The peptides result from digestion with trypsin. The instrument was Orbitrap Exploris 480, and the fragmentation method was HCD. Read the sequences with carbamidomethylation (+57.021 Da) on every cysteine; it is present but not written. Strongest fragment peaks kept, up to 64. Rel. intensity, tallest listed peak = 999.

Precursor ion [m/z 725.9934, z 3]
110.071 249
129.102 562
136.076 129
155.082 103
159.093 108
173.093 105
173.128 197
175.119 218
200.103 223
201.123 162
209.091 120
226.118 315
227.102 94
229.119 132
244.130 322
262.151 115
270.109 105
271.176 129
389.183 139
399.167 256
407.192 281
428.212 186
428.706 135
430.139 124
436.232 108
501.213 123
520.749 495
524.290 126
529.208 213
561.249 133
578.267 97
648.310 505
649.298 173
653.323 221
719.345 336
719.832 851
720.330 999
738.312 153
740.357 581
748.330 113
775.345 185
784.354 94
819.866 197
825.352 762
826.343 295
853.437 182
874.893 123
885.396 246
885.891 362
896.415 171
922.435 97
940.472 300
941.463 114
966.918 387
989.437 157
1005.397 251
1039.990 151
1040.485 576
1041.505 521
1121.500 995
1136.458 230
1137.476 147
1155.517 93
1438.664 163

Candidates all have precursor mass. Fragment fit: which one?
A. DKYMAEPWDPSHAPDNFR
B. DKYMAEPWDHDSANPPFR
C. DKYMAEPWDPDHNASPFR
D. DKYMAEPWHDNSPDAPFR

DKYMAEPWDPSHAPDNFR, labeled A.

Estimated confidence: firm, 99%
Peak labels: 110.07 = immonium H, 136.08 = immonium Y, 159.09 = immonium W, 175.12 = y1, 226.12 = b2-H2O, 227.10 = b2-NH3, 244.13 = b2, 389.18 = b3-H2O, 399.17 = internal PWD, 407.19 = b3, 428.71 = y7++, 436.23 = y3, 520.75 = y9++, 578.27 = y10++, 648.31 = y5, 719.35 = y6, 719.83 = y12++, 720.33 = y12++ isotope, 738.31 = b6, 775.35 = y13-H2O++, 784.35 = y13++, 819.87 = y14++, 885.40 = y15++, 885.89 = y15++ isotope, 966.92 = y16++, 1040.49 = y9, 1136.46 = b9, 1155.52 = y10, 1438.66 = y12